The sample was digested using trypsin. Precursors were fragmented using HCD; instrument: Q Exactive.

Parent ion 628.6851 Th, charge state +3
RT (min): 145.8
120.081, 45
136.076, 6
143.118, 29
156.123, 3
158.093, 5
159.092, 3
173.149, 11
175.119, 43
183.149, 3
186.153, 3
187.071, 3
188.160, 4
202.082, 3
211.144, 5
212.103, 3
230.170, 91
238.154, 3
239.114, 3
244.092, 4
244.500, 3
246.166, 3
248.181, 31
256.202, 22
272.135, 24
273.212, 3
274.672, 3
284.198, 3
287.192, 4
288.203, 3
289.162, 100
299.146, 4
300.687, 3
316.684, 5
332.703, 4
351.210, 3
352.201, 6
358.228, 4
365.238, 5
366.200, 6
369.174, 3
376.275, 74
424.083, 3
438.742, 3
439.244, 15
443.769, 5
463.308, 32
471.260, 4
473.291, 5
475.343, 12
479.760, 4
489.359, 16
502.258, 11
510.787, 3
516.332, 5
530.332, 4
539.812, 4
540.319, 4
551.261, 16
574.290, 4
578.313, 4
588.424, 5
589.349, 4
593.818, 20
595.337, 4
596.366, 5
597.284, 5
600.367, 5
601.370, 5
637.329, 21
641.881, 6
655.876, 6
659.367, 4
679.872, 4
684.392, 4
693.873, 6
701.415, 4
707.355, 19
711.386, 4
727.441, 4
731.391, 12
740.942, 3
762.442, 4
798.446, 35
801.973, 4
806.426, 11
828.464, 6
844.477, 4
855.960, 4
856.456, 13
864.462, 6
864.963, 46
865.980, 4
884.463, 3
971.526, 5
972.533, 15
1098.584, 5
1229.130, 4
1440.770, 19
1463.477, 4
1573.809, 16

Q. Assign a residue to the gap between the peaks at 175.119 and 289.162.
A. Spacing 114.043 -> asparagine (N), residue mass 114.043.

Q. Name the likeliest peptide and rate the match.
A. [+229.1629]-GSFGEVFK[+229.1629]GIDNR 99%

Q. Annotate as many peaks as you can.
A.
- 175.119: y1
- 289.162: y2
- 574.290: y5
- 539.812: y7++
- 589.349: y8++
- 287.192: b1
- 578.313: b4
- 707.355: b5
- 806.426: b6
- 655.876: b8++
- 684.392: b9++
- 798.446: b11++
- 158.093: y1-NH3
- 272.135: y2-NH3
- 120.081: imm. F
- 230.170: whole tag
- 540.319: y7++ isotope

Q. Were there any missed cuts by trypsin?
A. No cut occurred after K8, so the count is 1.

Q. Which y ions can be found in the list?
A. y1, y2, y5, y7 and y8.

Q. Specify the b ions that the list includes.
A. b1, b4, b5, b6, b8, b9 and b11.